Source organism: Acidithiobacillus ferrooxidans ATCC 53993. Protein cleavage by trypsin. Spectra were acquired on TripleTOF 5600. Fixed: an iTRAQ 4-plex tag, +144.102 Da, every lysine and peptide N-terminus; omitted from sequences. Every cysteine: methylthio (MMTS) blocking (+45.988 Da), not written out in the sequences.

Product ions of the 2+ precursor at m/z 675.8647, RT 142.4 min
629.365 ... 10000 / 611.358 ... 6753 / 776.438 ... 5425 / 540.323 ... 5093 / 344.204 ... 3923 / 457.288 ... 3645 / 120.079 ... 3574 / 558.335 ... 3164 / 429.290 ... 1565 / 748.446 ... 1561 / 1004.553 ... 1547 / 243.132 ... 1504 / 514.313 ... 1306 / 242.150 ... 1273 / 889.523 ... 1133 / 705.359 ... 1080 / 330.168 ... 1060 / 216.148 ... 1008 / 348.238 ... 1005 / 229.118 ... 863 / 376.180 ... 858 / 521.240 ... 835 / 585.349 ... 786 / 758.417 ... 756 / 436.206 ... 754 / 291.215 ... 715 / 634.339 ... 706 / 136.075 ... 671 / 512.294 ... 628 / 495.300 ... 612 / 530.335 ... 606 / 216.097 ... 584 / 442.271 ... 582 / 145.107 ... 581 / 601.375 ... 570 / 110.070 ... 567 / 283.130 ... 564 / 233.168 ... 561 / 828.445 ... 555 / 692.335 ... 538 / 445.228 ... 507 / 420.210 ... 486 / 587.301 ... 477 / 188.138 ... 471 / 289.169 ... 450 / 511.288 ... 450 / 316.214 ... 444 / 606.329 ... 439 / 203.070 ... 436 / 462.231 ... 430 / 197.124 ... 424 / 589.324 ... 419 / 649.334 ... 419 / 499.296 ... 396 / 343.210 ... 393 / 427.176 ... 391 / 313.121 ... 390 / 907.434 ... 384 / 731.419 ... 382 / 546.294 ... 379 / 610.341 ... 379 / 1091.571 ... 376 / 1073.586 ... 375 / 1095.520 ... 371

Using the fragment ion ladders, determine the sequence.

Precursor (2+) at m/z 675.8647: neutral mass 1349.715 Da.

b ladder (N-terminus first), start = proton (1.007):
b1 216.148: +215.141 = A with the terminal +144.10
b2 344.204: +128.056 = Q
b3 457.288: +113.084 = L/I
b4 558.335: +101.047 = T
b5 629.365: +71.030 = A
b6 776.438: +147.073 = F
b7 889.523: +113.085 = L/I
b8 1004.553: +115.030 = D
b9 1091.571: +87.018 = S
Interval from the last b ion to the full peptide (MH+ less H2O): 241.14 = a gap that fits L/I + Q (order open)

Partial sequence: AQLTAFLDS<gap 241.14>. Any L could be I.

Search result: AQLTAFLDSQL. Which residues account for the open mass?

The gap of 241.14 is QL, calculated 241.143.
Its calculated mass is 1349.731 Da, and the precursor gives 1349.715.

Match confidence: very high
What each peak is: 629.365 b5 | 611.358 b5-H2O | 776.438 b6 | 540.323 b4-H2O | 344.204 b2 | 457.288 b3 | 120.079 imm F | 558.335 b4 | 429.290 a3 | 748.446 a6 | 1004.553 b8 | 243.132 y2-NH3 | 242.150 y2-H2O | 889.523 b7 | 330.168 y3-NH3 | 216.148 b1 | 229.118 internal LD | 216.097 internal SQ | 601.375 a5 | 316.214 a2 | 1091.571 b9 | 1073.586 b9-H2O